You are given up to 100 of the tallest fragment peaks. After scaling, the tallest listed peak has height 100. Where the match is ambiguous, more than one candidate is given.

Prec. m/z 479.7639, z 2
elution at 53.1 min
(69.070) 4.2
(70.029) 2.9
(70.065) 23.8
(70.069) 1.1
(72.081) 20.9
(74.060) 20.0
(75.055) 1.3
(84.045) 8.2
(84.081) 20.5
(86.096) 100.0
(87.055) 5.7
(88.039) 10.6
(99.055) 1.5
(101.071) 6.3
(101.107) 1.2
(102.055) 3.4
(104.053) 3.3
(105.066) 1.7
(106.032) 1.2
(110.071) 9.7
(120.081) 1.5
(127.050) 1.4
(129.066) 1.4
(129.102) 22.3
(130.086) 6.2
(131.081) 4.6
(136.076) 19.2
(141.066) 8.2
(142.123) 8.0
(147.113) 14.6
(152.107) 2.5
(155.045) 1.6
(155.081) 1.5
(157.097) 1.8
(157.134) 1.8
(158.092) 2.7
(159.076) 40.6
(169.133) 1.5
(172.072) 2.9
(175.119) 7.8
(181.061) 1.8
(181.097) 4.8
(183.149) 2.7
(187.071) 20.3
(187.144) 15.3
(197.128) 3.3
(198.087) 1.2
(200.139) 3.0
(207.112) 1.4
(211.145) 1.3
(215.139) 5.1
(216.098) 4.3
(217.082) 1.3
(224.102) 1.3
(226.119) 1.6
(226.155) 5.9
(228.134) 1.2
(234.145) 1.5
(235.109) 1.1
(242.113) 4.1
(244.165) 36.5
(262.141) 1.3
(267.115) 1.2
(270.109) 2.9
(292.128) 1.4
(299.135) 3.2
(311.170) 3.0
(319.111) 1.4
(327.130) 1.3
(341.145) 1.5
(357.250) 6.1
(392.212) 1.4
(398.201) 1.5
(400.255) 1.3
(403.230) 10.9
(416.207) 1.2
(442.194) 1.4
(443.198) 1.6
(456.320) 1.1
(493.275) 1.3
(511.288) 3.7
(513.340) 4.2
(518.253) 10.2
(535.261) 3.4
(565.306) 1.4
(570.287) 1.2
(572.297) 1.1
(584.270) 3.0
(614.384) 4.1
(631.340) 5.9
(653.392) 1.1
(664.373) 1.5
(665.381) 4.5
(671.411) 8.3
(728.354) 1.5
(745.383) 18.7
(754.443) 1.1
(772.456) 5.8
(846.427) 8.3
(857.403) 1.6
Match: DATGTGVLPK [near certain]
Elemental formula: C41H71N11O15
Precursor mass error: +0.1 ppm
Backbone bonds with an ion: 8 of 9
Identified fragments:
| m/z | ion |
|---|---|
| 70.065 | imm. P |
| 72.081 | imm. V |
| 74.060 | imm. T |
| 84.081 | imm. K-NH3 |
| 86.096 | imm. L/I |
| 88.039 | a1+ |
| 101.107 | imm. K |
| 129.102 | y1-H2O+ |
| 130.086 | y1-NH3+ |
| 147.113 | y1+ |
| 157.097 | internal GV |
| 159.076 | a2+ |
| 183.149 | internal LP-CO |
| 187.071 | b2+ |
| 198.087 | internal GTG-H2O |
| 211.145 | internal LP |
| 216.098 | internal GTG |
| 226.155 | y2-H2O+ |
| 244.165 | y2+ |
| 270.109 | b3-H2O+ |
| 327.130 | b4-H2O+ |
| 357.250 | y3+ |
| 456.320 | y4+ |
| 513.340 | y5+ |
| 584.270 | b7-H2O+ |
| 614.384 | y6+ |
| 653.392 | y7-H2O+ |
| 671.411 | y7+ |
| 754.443 | y8-H2O+ |
| 772.456 | y8+ |

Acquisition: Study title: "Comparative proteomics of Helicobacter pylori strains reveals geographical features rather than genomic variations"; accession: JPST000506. Experimental condition: organism: Helicobacter pylori. Proteins were digested with trypsin.